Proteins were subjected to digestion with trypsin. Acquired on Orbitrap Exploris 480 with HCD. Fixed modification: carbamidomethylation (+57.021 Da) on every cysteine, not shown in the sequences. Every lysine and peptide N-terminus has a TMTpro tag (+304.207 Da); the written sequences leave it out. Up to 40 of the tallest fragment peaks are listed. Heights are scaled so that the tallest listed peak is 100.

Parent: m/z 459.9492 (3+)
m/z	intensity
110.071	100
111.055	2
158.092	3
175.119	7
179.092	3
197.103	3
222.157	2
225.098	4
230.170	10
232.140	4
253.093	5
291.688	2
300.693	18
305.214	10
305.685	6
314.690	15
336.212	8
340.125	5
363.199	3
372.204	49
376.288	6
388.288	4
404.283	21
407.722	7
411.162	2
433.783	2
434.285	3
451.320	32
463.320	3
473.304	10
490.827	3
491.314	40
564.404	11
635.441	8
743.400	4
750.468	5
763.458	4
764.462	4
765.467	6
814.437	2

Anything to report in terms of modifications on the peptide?
The answer is no.

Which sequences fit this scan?
#1 VSHDAIK, probability 99%

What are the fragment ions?
110.071 is imm H, 197.103 is int SH-28, 225.098 is int SH, 253.093 is int HD, 305.214 is tag ion, 305.685 is b3-18(2+), 314.690 is b3(2+), 340.125 is int SHD, 363.199 is b4-18(2+), 372.204 is b4(2+), 376.288 is a1, 404.283 is b1, 407.722 is b5(2+), 411.162 is int SHDA, 451.320 is y1, 463.320 is a2, 473.304 is b2-18, 491.314 is b2, 564.404 is y2, 635.441 is y3, 743.400 is b4, 750.468 is y4, 814.437 is b5

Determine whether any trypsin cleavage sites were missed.
No missed sites.

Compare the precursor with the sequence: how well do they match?
The calculated m/z equals 459.9497; accordingly, the error equals -1.1 ppm.

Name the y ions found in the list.
y1, y2, y3 and y4.